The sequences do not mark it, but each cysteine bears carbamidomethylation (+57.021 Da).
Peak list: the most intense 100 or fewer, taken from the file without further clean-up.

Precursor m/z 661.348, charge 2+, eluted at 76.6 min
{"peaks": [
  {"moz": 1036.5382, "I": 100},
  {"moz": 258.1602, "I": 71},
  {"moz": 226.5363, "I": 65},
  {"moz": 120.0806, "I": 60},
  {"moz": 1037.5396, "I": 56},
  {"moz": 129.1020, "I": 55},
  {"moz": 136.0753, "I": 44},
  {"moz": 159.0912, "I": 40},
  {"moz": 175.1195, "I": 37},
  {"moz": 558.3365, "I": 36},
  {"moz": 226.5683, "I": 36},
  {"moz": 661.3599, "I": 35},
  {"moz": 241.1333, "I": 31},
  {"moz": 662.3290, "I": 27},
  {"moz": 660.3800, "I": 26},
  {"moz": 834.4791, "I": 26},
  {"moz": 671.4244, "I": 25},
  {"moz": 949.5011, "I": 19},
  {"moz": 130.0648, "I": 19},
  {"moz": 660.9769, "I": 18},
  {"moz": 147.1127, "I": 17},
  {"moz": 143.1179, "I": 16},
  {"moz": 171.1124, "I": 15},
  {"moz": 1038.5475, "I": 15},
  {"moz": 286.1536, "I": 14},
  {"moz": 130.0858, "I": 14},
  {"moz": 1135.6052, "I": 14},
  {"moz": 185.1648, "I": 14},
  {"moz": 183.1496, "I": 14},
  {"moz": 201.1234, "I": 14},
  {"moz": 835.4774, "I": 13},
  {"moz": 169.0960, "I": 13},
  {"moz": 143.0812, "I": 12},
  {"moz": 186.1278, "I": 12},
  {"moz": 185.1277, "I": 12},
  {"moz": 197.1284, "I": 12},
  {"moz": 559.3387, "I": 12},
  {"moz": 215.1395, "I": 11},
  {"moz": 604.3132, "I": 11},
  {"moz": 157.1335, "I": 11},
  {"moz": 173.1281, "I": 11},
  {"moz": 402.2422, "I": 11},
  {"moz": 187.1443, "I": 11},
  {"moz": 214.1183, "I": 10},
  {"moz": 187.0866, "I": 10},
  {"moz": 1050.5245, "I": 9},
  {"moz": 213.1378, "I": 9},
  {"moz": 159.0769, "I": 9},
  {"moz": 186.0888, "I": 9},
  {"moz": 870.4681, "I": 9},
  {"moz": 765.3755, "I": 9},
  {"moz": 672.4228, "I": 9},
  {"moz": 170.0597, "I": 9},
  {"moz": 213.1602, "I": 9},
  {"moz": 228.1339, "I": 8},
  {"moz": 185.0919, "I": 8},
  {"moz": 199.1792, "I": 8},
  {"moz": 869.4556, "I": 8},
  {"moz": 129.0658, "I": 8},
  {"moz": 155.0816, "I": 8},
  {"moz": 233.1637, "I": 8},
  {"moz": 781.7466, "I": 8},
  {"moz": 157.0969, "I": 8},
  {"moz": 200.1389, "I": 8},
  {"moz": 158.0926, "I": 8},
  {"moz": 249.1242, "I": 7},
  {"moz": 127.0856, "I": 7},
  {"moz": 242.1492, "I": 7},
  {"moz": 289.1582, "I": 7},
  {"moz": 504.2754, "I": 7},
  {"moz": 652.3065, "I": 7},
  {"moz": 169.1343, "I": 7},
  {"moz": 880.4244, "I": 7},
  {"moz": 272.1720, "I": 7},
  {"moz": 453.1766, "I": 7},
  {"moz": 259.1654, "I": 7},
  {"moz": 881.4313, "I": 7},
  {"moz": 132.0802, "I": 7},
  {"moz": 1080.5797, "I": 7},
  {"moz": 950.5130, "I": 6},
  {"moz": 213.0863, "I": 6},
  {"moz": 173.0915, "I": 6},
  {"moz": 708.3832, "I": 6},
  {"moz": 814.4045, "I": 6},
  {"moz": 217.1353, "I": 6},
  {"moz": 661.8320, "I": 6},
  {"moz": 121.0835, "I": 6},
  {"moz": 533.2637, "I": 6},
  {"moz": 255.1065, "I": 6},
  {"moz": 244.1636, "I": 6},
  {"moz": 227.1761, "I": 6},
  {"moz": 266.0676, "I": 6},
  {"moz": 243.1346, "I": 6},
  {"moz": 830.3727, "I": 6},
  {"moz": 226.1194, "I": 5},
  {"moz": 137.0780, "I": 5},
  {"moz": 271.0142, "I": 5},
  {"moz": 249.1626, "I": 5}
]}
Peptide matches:
1. WVSDYIGVIGGR (0.99)
Modified residues: none; Formula: C61H92N16O17; Explained intensity: 38%; Cleavages seen: 9 of 11; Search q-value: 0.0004; Order not fixed by the main ion series: G7-V8
Marked peaks: immonium Y = 136.0753, immonium Y iso1 = 137.0780, y1-NH3+ = 158.0926, immonium W = 159.0912, y1+ = 175.1195, int IGG = 228.1339, a2+ = 258.1602, a2+ iso1 = 259.1654, b2+ = 286.1536, y3+ = 289.1582, y4+ = 402.2422, y6+ = 558.3365, y6+ iso1 = 559.3387, y7+ = 671.4244, y7+ iso1 = 672.4228, y8+ = 834.4791, y8+ iso1 = 835.4774, y9+ = 949.5011, y9+ iso1 = 950.5130, y10+ = 1036.5382, y10+ iso1 = 1037.5396, y10+ iso2 = 1038.5475, y11+ = 1135.6052

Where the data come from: Protease for the digest: trypsin. These spectra were measured on Orbitrap Exploris 480.